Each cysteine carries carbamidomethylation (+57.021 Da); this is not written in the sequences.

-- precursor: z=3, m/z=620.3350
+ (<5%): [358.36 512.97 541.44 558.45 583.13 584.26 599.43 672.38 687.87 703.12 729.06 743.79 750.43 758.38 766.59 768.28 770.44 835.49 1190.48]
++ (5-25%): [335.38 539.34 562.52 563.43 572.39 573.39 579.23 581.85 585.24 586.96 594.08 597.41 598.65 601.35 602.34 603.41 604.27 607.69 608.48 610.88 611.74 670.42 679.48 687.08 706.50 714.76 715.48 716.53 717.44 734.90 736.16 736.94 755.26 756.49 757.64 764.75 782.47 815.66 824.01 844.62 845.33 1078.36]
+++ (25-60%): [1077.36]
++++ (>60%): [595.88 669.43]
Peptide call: LDVDGTAYNQLPVVNIK
Assignment confidence: very strong
Could also be: none close
Calculated mass: 1857.9836 Da
Precursor error: -0.2 ppm
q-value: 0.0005
Measured neutral mass: 1857.983 Da
Residues whose order the peaks leave open: L1-V3, D4-T6, N9-Q10, V13-K17
Identified fragments: {"335.38": "y6++", "512.97": "y9++", "539.34": "b10++", "572.39": "y5+", "586.96": "b11-H2O++", "595.88": "b11++", "601.35": "b6+", "669.43": "y6+", "670.42": "y6+ 13C", "672.38": "b7+", "757.64": "y14-H2O++", "766.59": "y14++", "782.47": "y7+", "835.49": "b8+", "1077.36": "b10+", "1078.36": "b10+ 13C", "1190.48": "b11+"}

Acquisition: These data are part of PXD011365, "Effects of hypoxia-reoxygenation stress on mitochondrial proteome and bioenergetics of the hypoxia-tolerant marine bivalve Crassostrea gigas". Sampled organism(s): Magallana gigas. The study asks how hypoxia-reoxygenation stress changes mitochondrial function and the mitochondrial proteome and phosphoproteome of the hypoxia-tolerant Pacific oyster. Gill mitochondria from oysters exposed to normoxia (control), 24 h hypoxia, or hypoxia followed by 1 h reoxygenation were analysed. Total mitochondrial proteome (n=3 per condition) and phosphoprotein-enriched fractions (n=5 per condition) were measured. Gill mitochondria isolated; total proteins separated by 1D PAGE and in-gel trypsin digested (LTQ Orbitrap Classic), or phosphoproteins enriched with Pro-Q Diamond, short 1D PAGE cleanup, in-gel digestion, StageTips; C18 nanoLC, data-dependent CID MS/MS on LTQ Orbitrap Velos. Peptides were generated by digestion with trypsin. Fragments were measured at unit resolution, so match them within 0.5 m/z.